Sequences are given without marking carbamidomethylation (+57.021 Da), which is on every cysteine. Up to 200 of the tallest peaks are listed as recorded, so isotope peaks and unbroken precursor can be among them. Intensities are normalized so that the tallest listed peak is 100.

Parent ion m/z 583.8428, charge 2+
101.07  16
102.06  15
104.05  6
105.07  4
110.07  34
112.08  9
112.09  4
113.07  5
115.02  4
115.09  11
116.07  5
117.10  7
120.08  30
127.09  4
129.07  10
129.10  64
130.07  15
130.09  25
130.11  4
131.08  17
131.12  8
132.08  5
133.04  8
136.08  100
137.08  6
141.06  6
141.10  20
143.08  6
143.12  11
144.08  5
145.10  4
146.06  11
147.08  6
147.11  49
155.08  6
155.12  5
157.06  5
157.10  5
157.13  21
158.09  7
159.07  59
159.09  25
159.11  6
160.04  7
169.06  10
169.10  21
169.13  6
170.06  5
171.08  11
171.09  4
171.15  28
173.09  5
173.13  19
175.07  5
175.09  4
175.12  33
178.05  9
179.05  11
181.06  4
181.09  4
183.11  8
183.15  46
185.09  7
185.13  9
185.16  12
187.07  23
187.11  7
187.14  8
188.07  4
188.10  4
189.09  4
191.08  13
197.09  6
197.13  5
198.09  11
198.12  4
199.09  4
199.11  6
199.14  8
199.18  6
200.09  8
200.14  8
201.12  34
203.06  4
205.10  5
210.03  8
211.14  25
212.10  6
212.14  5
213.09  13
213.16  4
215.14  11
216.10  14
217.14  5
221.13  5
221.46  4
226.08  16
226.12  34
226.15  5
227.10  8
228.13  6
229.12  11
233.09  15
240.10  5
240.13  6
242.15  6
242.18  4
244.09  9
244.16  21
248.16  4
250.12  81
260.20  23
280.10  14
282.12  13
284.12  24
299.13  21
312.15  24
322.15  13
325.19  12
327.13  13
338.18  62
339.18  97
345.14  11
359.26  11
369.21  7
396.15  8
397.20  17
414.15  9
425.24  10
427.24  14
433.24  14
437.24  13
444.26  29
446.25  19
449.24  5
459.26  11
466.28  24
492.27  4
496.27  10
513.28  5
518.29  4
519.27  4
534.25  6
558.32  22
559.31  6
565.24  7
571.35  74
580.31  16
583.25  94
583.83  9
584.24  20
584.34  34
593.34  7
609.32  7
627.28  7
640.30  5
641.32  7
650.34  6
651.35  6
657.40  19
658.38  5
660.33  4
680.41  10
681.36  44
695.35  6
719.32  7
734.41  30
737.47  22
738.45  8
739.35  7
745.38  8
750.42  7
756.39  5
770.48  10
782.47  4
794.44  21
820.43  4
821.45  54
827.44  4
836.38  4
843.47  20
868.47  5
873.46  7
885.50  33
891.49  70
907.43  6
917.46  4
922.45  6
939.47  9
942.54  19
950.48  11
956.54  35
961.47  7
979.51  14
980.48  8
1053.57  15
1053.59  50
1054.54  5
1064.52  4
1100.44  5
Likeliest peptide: LPADLVVTNPK (prob. 0.99)
Modified residues: none; Calculated monoisotopic mass: 1165.6707 Da; Matched intensity: 15%; Backbone bonds with an ion: 9 of 10; Neutral mass: 1165.671 Da
Fragment assignments: 147.11: y1, 244.16: y2, 459.26: y4, 558.32: y5, 657.40: y6, 770.48: y7, 885.50: y8, 956.54: y9, 1053.59: y10, 211.14: b2, 397.20: b4, 129.10: y1-H2O, 130.09: y1-NH3, 226.15: y2-H2O, 868.47: y8-NH3, 518.29: y10-H2O 2+, 183.15: a2, 369.21: a4, 130.11: y1-H2O M+1

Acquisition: The proteins underwent trypsin digestion. Fragments with a clear isotope pattern were recalculated as singly charged ions.